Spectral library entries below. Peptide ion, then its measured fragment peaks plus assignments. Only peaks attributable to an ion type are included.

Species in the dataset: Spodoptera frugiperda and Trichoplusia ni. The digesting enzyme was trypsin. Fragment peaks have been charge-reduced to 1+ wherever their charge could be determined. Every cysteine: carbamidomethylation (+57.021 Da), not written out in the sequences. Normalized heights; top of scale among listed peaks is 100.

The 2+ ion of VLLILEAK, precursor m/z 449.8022
129.102	16	y1-H2O
130.086	6	y1-NH3
147.113	14	y1
185.165	100	a2
199.180	33	LL-CO internal
200.139	6	y2-H2O
201.123	2	y2-NH3
213.160	43	b2
215.139	3	LE-CO internal
218.150	41	y2
227.175	40	LL internal
243.134	14	LE internal
314.171	12	LEA internal
326.244	4	b3
329.182	23	y3-H2O
340.259	14	LLI internal
347.192	16	y3
356.218	11	ILE internal
427.255	8	ILEA internal
460.277	36	y4
469.302	9	LILE internal
573.361	26	y5
686.444	45	y6
799.529	9	y7
Confidence: 0.99

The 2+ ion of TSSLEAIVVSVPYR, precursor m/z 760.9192
136.076	77	immonium Y
171.076	18	b2-H2O
173.128	30	SL-CO internal
175.119	66	y1
183.113	18	SL-H2O internal
201.123	37	SL internal
258.110	39	b3-H2O
314.171	15	LEA internal
418.208	37	y3-NH3
435.234	36	y3
534.305	19	y4
571.272	14	b6-H2O
621.335	49	y5
720.404	61	y6
819.472	100	y7
932.557	56	y8
1003.594	66	y9
1132.639	49	y10
Confidence: 0.99